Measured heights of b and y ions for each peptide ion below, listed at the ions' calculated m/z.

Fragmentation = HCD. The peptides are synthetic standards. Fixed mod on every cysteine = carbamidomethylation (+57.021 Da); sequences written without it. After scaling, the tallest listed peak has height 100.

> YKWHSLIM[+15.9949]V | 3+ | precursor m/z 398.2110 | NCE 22
118.086: 10 y1
265.122: 2 y2
292.166: 1 b2
308.156: 2 b4^2+
351.672: 1 b5^2+
408.214: 8 b6^2+
464.756: 100 b7^2+
515.281: 3 y8^2+
538.273: 27 b8^2+
815.420: 2 b6
928.504: 1 b7

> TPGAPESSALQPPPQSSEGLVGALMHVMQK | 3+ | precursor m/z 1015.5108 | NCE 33
147.113: 6 y1
199.108: 6 b2
256.129: 10 b3
275.171: 5 y2
327.166: 20 b4
406.212: 14 y3
505.280: 8 y4
553.262: 6 b6
557.299: 8 y10^2+
642.339: 16 y5
642.352: 16 y12^2+
727.326: 4 b8
773.380: 12 y6
798.363: 18 b9
886.464: 11 y7
906.461: 14 y17^2+
911.447: 20 b10
954.987: 31 y18^2+
957.501: 5 y8
1003.514: 100 y19^2+
1014.522: 29 y9
1039.505: 50 b11
1113.591: 16 y10
1283.696: 14 y12
1412.739: 4 y13
1499.771: 5 y14
1586.803: 7 y15
1811.914: 6 y17
1908.967: 4 y18

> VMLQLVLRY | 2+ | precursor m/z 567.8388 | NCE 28
182.081: 19 y1
231.116: 70 b2
338.182: 15 y2
344.200: 16 b3
396.242: 4 y6^2+
451.266: 24 y3
452.784: 23 y7^2+
472.259: 10 b4
477.302: 8 b8^2+
518.305: 4 y8^2+
550.335: 43 y4
585.343: 10 b5
663.419: 82 y5
684.411: 4 b6
791.477: 73 y6
904.561: 100 y7
953.596: 5 b8
1035.602: 20 y8

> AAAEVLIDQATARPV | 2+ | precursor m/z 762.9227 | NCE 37
118.086: 1 y1
143.081: 53 b2
214.119: 62 b3
215.139: 56 y2
343.161: 78 b4
371.240: 19 y3
442.230: 31 b5
442.277: 13 y4
543.325: 30 y5
555.314: 19 b6
614.362: 29 y6
668.398: 3 b7
742.421: 84 y7
857.448: 100 y8
970.532: 91 y9
1083.616: 93 y10
1182.684: 31 y11
1310.706: 8 b13
1311.727: 11 y12
1382.764: 3 y13

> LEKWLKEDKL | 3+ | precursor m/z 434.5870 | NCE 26
132.102: 9 y1
243.134: 13 b2
260.197: 7 y2
316.684: 3 y5^2+
371.229: 2 b3
373.226: 2 y6^2+
375.224: 4 y3
399.747: 1 b6^2+
464.269: 1 b7^2+
466.266: 6 y7^2+
504.266: 9 y4
530.313: 57 y8^2+
557.308: 7 b4
585.830: 42 b9^2+
594.835: 100 y9^2+
632.361: 13 y5
670.392: 4 b5
745.445: 7 y6
927.530: 1 b7
931.525: 14 y7
1042.557: 2 b8

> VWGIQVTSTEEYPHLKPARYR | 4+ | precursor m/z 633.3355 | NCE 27
286.155: 49 b2
343.176: 29 b3
379.893: 8 y9^3+
456.261: 15 b4
520.276: 9 y12^3+
553.958: 10 y13^3+
569.336: 32 y9^2+
582.969: 19 y14^3+
616.651: 27 y15^3+
649.674: 24 y16^3+
650.867: 18 y10^2+
692.360: 19 y17^3+
715.389: 24 y11^2+
749.062: 32 y19^3+
779.910: 22 y12^2+
811.089: 16 y20^3+
830.434: 41 y13^2+
873.950: 72 y14^2+
924.474: 100 y15^2+
974.008: 54 y16^2+
1038.037: 17 y17^2+

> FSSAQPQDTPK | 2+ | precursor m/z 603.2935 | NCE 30
147.113: 21 y1
235.108: 16 b2
244.166: 10 y2
322.140: 4 b3
345.213: 7 y3
393.177: 4 b4
460.240: 5 y4
521.235: 8 b5
588.299: 3 y5
618.288: 3 b6
685.352: 100 y6
813.410: 11 y7
884.447: 11 y8
971.479: 26 y9
1058.511: 11 y10

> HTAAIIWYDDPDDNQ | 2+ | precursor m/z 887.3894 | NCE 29
147.076: 42 y1
239.114: 24 b2
261.119: 17 y2
310.151: 12 b3
381.188: 42 b4
494.272: 92 b5
588.226: 85 y5
607.356: 100 b6
703.253: 17 y6
793.436: 46 b7
956.499: 25 b8
981.343: 16 y8
1071.526: 17 b9
1167.422: 16 y9
1186.553: 56 b10
1398.632: 6 b12
1513.659: 10 b13

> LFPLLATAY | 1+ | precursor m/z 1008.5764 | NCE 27
182.081: 2 y1
253.118: 5 y2
261.160: 23 b2
354.166: 7 y3
358.213: 54 b3
425.203: 6 y4
471.297: 70 b4
538.287: 14 y5
584.381: 72 b5
651.371: 3 y6
655.418: 88 b6
748.424: 100 y7
756.465: 31 b7
827.503: 25 b8
895.492: 4 y8

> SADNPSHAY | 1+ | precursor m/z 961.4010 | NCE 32
388.146: 37 b4
390.177: 100 y3
477.209: 16 y4
572.231: 16 b6
574.262: 90 y5
688.305: 22 y6
709.290: 81 b7
780.327: 67 b8
803.332: 14 y7

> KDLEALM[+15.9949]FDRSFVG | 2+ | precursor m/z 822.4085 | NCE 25
175.108: 4 y2
244.129: 12 b2
357.213: 9 b3
409.208: 1 y4
409.210: 1 b7^2+
486.256: 10 b4
557.293: 11 b5
565.309: 15 y5
618.308: 16 b10^2+
644.306: 1 y11^2+
661.824: 7 b11^2+
670.377: 14 b6
680.336: 7 y6
735.358: 57 b12^2+
758.361: 2 y13^2+
784.893: 100 b13^2+
817.412: 5 b7
827.405: 14 y7
964.481: 2 b8
974.440: 17 y8
1079.508: 6 b9
1087.524: 14 y9
1158.561: 16 y10
1287.604: 6 y11
1400.688: 4 y12
1515.715: 3 y13

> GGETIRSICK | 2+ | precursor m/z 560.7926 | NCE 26
115.050: 7 b2
147.113: 52 y1
244.093: 8 b3
307.143: 88 y2
345.140: 6 b4
407.725: 5 b8^2+
439.250: 34 y7^2+
487.740: 7 b9^2+
503.771: 25 y8^2+
507.260: 16 y4
532.282: 16 y9^2+
614.326: 18 b6
663.361: 21 y5
701.358: 15 b7
776.445: 24 y6
814.442: 100 b8
877.492: 39 y7
974.472: 80 b9

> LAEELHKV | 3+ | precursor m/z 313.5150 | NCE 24
118.086: 7 y1
185.128: 11 b2
246.181: 22 y2
248.666: 6 y4^2+
313.187: 12 y5^2+
377.708: 16 y6^2+
383.240: 25 y3
413.227: 100 y7^2+
496.324: 18 y4
625.367: 48 y5
754.409: 12 y6